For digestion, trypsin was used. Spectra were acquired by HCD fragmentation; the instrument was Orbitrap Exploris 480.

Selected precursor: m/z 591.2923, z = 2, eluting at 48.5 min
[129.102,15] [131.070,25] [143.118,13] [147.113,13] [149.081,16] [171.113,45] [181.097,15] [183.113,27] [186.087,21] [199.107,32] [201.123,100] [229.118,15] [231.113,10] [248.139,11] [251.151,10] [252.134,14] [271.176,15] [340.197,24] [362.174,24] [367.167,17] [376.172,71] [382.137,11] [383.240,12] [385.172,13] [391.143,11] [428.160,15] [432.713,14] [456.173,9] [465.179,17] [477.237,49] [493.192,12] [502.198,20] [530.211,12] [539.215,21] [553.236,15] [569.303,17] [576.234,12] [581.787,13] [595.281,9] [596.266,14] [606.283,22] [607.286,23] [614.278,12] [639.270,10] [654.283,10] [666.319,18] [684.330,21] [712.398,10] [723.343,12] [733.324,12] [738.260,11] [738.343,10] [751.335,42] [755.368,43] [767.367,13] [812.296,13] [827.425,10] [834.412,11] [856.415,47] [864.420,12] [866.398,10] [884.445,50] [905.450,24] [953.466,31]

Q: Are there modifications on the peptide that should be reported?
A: No modification to report.

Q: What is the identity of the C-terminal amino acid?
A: Alanine (A)

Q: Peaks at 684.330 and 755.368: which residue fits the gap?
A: Peak-to-peak difference 71.038; matches alanine (A), residue mass 71.037.

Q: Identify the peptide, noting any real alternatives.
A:
1. EVPTADGATHIA (0.99)

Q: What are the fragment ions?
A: 201.123 = a_2+ | 477.237 = y_10++ | 856.415 = y_9+ | 755.368 = y_8+ | 953.466 = y_10+ | 340.197 = y_3+ | 684.330 = y_7+ | 666.319 = y_7-H2O+ | 569.303 = y_6+ | 229.118 = b_2+ | 385.172 = internal PTAD

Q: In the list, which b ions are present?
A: b2.

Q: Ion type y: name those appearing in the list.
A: y3, y6, y7, y8, y9 and y10.

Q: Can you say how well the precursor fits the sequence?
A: Computed m/z 591.2935, giving -2.0 ppm error.